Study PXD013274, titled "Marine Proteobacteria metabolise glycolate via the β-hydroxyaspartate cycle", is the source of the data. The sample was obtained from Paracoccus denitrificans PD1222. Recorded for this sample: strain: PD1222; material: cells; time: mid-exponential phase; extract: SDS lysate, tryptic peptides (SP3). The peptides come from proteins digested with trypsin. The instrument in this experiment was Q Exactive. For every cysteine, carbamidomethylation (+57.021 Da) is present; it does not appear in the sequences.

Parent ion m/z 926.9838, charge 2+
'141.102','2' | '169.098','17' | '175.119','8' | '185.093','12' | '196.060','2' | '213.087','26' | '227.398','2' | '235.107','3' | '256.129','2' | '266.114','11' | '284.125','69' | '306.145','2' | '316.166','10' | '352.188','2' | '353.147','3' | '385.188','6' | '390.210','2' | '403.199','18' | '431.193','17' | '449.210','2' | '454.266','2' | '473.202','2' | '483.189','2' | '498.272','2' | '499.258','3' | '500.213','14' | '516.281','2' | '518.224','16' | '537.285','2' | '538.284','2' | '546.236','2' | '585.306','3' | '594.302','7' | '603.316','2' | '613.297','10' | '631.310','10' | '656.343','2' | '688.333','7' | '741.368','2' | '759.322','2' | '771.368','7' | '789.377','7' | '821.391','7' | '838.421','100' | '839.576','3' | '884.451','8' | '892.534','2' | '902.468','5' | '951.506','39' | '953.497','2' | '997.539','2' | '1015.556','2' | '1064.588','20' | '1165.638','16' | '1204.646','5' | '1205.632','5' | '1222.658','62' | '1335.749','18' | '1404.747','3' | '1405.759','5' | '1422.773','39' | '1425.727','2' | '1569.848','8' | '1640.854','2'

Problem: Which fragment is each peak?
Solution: 141.102 int PA-CO, 169.098 int PA, 175.119 y1+, 185.093 a2+, 213.087 b2+, 235.107 int FS, 256.129 a3+, 266.114 b3-H2O+, 284.125 b3+, 306.145 int AFS, 316.166 int PAF, 390.210 y3+, 403.199 a4+, 431.193 b4+, 500.213 b5-H2O+, 516.281 int PAFSL, 518.224 b5+, 537.285 y4+, 594.302 y5+, 603.316 y11-NH3++, 613.297 b6-H2O+, 631.310 b6+, 688.333 b7+, 741.368 y6+, 771.368 b8-H2O+, 789.377 b8+, 821.391 y7-NH3+, 838.421 y7+, 884.451 b9-H2O+, 902.468 b9+, 951.506 y8+, 997.539 b10-H2O+, 1015.556 b10+, 1064.588 y9+, 1165.638 y10+, 1204.646 y11-H2O+, 1205.632 y11-NH3+, 1222.658 y11+, 1335.749 y12+, 1405.759 y13-NH3+, 1422.773 y13+, 1569.848 y14+

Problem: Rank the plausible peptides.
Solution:
1. DPAFSLGTLLPFGFNTR, 0.99

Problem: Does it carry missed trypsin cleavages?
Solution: Zero missed sites.

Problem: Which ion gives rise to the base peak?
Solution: m/z 838.421 is due to y7+, that is, the last 7 residues (PFGFNTR), charge 1+.

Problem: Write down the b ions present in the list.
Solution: b2, b3, b4, b5, b6, b7, b8, b9 and b10.

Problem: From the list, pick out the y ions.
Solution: y1, y3, y4, y5, y6, y7, y8, y9, y10, y11, y12, y13 and y14.